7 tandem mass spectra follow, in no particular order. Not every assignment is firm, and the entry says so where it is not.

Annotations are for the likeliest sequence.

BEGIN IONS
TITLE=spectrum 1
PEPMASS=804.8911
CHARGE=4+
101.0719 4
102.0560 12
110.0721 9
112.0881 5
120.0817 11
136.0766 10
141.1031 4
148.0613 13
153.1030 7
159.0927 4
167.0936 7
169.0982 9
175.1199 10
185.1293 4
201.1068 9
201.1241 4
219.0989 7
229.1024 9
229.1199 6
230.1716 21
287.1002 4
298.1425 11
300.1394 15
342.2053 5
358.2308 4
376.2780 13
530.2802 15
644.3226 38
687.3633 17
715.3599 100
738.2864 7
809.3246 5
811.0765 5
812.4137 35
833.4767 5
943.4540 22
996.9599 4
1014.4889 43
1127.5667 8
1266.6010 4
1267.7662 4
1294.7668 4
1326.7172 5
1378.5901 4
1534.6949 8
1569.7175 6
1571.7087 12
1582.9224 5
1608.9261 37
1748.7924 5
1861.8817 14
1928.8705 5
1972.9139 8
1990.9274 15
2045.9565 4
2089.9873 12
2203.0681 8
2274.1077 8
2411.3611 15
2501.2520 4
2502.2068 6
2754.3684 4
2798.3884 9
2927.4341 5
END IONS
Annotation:
ion	m/z
b5	715.36
b8	1014.49
b4	644.32
b6	812.41
b7	943.45
intact tag	230.17
a5	687.36
internal APM	300.14
b3	530.28
y18	1990.93
y17	1861.88
y1	148.06
E immonium	102.06
y19	2089.99
internal EAP	298.14
internal PM	229.10
internal AP	169.10
internal PM-CO	201.11
y21	2274.11
y18-H2O	1972.91
b9	1127.57
y14	1534.69
y20	2203.07
y2	219.10
y7	738.29
internal VE	229.12
y23	2502.21
R-NH3 immonium	112.09
internal LVE	342.21
y8	809.32
b25	2927.43
y16	1748.79
Q immonium	101.07
b1	358.23
internal VE-CO	201.12
y13	1378.59
internal GDN	287.10
internal AP-CO	141.10
internal AL	185.13
Leading candidate: [TMT6plex]-QGDNAPMALVELVDRPEITEAPAEEAAE with a sodium ion in place of a proton (+21.982 Da); the site is not settled (90%)

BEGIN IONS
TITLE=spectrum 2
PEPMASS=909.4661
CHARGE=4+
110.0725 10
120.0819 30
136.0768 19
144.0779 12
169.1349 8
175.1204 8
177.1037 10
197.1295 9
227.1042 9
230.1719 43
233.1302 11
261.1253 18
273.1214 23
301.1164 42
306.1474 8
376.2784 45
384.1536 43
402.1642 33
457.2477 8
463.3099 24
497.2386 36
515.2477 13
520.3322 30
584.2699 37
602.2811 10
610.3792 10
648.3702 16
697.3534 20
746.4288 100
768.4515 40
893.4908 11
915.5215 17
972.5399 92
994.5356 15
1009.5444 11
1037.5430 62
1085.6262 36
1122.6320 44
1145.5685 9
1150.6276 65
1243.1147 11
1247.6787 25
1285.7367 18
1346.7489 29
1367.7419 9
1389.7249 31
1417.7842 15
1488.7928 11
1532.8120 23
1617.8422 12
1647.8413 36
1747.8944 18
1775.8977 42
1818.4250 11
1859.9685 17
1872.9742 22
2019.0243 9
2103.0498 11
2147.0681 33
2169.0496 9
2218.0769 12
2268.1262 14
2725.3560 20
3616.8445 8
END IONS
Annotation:
ion	m/z
y5	746.43
b7	1150.63
b6	1037.54
y1	376.28
a7	1122.63
intact tag	230.17
b13	1775.90
b12	1647.84
F immonium	120.08
y3	520.33
b9	1346.75
b8	1247.68
y2	463.31
b11	1532.81
b21-NH3	2725.36
Y immonium	136.08
a13	1747.89
internal PY	261.13
y14	1859.97
b3	648.37
b10	1417.78
y7	994.54
b17	2268.13
y12	1617.84
y17	2218.08
y20++	1243.11
y16	2103.05
a6	1009.54
internal PY-CO	233.13
y6	893.49
b16	2169.05
internal PE	227.10
y10	1367.74
internal PV	197.13
internal PV-CO	169.13
Leading candidate: [TMT6plex]-FRDQFNLPVADDQLEEVPYITFPEGSK[TMT6plex] with a sodium ion in place of a proton (+21.982 Da); the site is not settled (60%); else [TMT6plex]-FRDQFNIPVADDQLEEVPYITFPEGSK[TMT6plex] with a sodium ion in place of a proton (+21.982 Da) (unlocalised) (30%)
These differ only by I and L, which have the same mass.

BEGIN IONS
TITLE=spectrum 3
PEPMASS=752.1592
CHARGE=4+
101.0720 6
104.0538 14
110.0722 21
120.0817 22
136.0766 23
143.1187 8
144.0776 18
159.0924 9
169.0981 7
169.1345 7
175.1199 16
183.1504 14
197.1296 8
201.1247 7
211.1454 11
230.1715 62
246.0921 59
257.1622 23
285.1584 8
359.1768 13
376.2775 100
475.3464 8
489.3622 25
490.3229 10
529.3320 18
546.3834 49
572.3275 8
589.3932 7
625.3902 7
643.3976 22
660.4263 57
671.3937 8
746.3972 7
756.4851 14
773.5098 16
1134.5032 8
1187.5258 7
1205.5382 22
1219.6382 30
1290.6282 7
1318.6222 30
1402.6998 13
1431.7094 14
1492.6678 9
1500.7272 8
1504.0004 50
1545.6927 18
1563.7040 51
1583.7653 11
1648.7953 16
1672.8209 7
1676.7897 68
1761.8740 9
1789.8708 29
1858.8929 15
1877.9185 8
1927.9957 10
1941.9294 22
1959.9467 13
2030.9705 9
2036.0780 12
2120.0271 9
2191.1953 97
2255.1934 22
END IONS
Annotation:
ion	m/z
y1	376.28
b15	1676.79
intact tag	230.17
b2	246.09
y4	660.43
b14	1563.70
y3	546.38
b16	1789.87
y2	489.36
F immonium	120.08
y4-NH3	643.40
H immonium	110.07
b14-H2O	1545.69
y5	773.51
a15	1648.80
b17-H2O	1858.89
internal IP-CO	183.15
y5-NH3	756.49
M immonium	104.05
b3	359.18
b18-H2O	1959.95
internal IP	211.15
b19-H2O	2030.97
b13	1492.67
a16	1761.87
b20	2120.03
internal LNG	285.16
internal PV	197.13
internal PV-CO	169.13
internal IS	201.12
Q immonium	101.07
Leading candidate: MNIPVFHDDQHGTAIISTAALLNGLK[TMT6plex] (90%)
Modified residues: a TMT 6/10/11-plex tag on K26; Bonds covered: 12 of 25

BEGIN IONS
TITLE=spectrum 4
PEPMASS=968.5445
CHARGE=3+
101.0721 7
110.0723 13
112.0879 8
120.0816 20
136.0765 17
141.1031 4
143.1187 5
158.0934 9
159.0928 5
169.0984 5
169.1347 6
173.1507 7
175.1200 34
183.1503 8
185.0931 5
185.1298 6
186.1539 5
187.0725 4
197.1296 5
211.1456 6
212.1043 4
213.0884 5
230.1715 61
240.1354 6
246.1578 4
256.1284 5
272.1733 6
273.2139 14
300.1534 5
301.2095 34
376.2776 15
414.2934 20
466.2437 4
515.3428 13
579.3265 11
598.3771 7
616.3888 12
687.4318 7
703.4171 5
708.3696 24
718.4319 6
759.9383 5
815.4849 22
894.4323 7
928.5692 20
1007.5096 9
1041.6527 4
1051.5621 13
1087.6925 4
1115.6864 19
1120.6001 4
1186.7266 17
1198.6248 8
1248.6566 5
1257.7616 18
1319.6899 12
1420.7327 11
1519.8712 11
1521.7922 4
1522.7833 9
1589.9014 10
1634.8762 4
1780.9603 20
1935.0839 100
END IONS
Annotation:
ion	m/z
intact tag	230.17
y1	175.12
F immonium	120.08
b6	1115.69
b8	1257.76
b7	1186.73
H immonium	110.07
y10	1051.56
b11	1589.90
y1-NH3	158.09
y11	1198.62
R-NH3 immonium	112.09
Q immonium	101.07
b10++	759.94
a6	1087.69
y2	246.16
Leading candidate: [TMT6plex]-K[TMT6plex]TEGLQAAFNAIFPISSHNGLAR via the M+3 peak (90%)
Modified residues: a TMT 6/10/11-plex tag on the N-terminus and a TMT 6/10/11-plex tag on K1; Bonds covered: 9 of 22

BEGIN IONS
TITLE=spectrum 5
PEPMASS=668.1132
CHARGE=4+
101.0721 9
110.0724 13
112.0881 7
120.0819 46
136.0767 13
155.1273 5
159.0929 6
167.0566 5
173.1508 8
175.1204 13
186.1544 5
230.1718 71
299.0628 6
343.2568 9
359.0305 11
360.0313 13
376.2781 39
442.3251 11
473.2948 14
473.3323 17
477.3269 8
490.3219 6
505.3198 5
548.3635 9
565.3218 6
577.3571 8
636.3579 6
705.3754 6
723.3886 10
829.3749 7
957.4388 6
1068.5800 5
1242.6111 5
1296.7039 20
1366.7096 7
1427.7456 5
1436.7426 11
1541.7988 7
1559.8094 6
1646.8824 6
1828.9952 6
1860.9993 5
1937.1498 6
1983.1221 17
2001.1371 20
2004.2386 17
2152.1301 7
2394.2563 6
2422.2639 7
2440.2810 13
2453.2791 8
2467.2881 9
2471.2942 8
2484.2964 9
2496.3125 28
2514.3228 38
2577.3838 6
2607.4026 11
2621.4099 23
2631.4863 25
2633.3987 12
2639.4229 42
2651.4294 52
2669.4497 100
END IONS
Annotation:
ion	m/z
parent	2669.45
intact tag	230.17
F immonium	120.08
y1	376.28
y2-NH3	473.29
b5	723.39
y2	490.32
b5-H2O	705.38
b3	565.32
y6-H2O	957.44
b4	636.36
y9	1242.61
Leading candidate: [TMT6plex]-STFASLFSK[TMT6plex]PVAENGFNK[TMT6plex] and a potassium ion in place of a proton (+37.956 Da), position not fixed by the fragments (40%)

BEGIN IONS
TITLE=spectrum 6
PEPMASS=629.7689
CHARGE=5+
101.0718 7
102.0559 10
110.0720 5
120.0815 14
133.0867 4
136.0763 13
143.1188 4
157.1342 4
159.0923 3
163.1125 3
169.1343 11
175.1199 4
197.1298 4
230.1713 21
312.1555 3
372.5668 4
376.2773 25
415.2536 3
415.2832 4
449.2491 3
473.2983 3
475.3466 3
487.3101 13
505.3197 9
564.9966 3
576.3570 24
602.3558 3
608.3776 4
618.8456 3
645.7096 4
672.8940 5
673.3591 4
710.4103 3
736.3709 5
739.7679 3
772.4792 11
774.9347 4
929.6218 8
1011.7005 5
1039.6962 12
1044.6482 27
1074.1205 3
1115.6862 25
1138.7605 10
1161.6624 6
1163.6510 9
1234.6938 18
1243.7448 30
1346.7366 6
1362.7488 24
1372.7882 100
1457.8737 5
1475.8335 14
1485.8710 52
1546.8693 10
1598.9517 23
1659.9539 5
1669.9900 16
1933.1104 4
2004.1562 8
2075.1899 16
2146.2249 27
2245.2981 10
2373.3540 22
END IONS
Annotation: no assignments
Leading candidate: unknown

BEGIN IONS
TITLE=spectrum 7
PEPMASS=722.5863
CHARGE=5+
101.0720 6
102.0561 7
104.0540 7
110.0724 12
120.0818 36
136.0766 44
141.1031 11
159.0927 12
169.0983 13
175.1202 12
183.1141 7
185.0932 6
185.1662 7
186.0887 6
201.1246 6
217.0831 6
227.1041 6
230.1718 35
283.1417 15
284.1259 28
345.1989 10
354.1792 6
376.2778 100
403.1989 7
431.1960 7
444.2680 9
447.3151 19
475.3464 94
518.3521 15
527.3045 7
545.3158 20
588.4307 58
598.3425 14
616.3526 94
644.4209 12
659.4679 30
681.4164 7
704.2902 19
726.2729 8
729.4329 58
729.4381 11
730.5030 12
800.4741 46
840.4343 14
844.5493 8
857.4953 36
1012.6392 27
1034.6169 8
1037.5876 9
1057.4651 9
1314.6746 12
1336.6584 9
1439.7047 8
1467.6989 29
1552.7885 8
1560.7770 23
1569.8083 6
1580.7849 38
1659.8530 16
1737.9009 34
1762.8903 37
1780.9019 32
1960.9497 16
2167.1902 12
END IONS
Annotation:
ion	m/z
y1	376.28
y2	475.35
b4	616.35
y3	588.43
b5	729.43
b6	800.47
b14	1580.78
b16-H2O	1762.89
b7	857.50
F immonium	120.08
intact tag	230.17
b16	1780.90
y4	659.47
b13	1467.70
internal PAD	284.13
y8	1012.64
b3	545.32
internal PAN	283.14
b4-H2O	598.34
internal PA	169.10
y5	730.50
internal PA-CO	141.10
b1	345.20
b2	444.27
b12	1336.66
y6	844.55
a14	1552.79
a13	1439.70
M immonium	104.05
internal PADF	431.20
internal VT-H2O	183.11
b3-H2O	527.30
internal AN	186.09
internal PS	185.09
internal VT	201.12
internal PANA	354.18
Leading candidate: [TMT6plex]-DVTAIAGPSSEGMLVTLPADFSADPANAALVK[TMT6plex] with a sodium ion in place of a proton (+21.982 Da); the site is not settled (90%)

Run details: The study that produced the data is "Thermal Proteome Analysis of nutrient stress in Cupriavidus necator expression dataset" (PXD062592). The sample was obtained from Cupriavidus necator H16. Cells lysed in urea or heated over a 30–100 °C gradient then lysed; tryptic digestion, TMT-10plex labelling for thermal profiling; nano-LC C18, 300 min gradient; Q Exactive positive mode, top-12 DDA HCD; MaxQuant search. Proteins were subjected to digestion with trypsin. Instrument = Q Exactive. Where isotope peaks gave a fragment's charge, it was converted to its singly charged m/z.